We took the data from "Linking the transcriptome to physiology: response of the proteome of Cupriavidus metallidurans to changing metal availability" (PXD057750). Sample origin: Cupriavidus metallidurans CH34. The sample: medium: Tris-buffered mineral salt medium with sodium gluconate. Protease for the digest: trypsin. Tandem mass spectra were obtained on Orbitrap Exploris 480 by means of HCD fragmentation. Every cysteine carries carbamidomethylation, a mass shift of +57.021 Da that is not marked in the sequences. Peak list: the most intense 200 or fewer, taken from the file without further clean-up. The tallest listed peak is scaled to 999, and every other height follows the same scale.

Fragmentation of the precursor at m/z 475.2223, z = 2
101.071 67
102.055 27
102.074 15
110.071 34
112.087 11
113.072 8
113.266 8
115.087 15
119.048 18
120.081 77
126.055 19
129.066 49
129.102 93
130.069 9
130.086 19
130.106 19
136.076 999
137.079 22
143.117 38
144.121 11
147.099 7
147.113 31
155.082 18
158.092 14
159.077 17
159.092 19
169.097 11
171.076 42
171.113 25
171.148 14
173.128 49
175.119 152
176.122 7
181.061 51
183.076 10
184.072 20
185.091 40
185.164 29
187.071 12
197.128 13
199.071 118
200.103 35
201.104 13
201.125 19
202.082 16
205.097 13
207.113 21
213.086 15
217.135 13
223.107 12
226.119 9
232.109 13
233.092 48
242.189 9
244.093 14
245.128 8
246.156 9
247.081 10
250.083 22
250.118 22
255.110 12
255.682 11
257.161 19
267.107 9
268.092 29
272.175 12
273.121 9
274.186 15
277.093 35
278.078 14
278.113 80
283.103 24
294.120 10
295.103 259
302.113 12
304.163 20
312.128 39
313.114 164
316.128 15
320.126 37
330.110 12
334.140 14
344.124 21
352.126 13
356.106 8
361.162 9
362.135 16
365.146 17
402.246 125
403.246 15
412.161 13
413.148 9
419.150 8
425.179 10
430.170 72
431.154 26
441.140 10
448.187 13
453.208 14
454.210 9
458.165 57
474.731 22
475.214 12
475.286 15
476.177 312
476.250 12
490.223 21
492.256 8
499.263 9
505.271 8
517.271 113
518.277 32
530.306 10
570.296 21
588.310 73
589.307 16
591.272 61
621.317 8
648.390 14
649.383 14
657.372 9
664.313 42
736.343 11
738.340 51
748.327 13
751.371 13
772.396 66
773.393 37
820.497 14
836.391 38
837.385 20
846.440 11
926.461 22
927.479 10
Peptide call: (pyro)-QSYADGAVR
Confidence: almost certain, 99%
Molecular formula: C40H60N12O15
Calculated mass: 948.4301 Da
Mass error: -0.1 ppm
Backbone bonds with an ion: 6 of 8
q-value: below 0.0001
From protein: 4-hydroxy-tetrahydrodipicolinate reductase (dapB, Q1LJ29)
Position in protein: 235-243
Precursor neutral mass: 948.430 Da
Stretches of unproven order: Q1-S2, G6-A7
Peak assignments: y1 (175.119); y2 (274.186); y4 (402.246); y5 (517.271); y6 (588.310); y7 (751.371); b2 (199.071); b3 (362.135); y1-NH3 (158.092); y2-NH3 (257.161); y5-H2O (499.263); y6-H2O (570.296); b2-H2O (181.061); b3-H2O (344.124); a2 (171.076); a3 (334.140); internal GA (129.066); internal AV-CO (143.117); internal AD-CO (159.077); internal AV (171.113); internal AD (187.071); internal ADG (244.093); imm Q (101.071); imm R-NH3 (112.087); imm Y (136.076); imm Q 13C (102.074); internal GA 13C (130.069); imm Y 13C (137.079); internal AV-CO 13C (144.121); y1 13C (176.122); y4 13C (403.246); y5 13C (518.277)